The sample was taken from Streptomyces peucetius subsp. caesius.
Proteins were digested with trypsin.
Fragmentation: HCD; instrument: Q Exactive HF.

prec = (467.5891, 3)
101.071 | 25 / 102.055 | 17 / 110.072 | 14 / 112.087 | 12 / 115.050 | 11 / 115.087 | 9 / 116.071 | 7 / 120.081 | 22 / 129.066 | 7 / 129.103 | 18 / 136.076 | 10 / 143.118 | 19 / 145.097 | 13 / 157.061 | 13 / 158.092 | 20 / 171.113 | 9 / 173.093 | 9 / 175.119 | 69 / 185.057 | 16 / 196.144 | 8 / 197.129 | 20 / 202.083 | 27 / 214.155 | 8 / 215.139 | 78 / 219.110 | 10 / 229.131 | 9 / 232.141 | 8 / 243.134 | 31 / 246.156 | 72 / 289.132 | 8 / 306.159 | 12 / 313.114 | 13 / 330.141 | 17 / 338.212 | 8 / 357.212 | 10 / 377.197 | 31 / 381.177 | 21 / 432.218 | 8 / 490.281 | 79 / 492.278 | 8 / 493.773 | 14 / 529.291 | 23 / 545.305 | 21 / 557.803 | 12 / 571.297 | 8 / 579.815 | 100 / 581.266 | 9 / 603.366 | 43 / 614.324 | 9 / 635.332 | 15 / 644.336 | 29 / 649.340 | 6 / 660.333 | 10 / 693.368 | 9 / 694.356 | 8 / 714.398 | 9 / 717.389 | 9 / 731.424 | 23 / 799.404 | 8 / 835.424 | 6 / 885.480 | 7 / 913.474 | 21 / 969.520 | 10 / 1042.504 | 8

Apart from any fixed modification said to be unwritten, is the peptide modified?
None to report.

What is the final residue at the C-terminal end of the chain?
Arginine [R].

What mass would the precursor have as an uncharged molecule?
Using (m/z − 1.00728) × 3, the mass is 1399.745 Da.

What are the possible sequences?
- LETAGIRDLGEAR (confident, 99%)

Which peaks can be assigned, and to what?
579.815  y11++
215.139  a2
246.156  y2
175.119  y1
243.134  b2
644.336  y12++
101.071  internal-AG-CO
529.291  y10++
545.305  y5
158.092  y1-NH3
143.118  internal-GI-CO
102.055  immonium E
635.332  y12-H2O++
493.773  y9++
145.097  internal-TA-CO
112.087  immonium R-NH3
660.333  y6
229.131  y2-NH3
171.113  internal-GI
173.093  internal-TA
571.297  y11-NH3++
432.218  y4
799.404  y7-NH3
129.066  internal-AG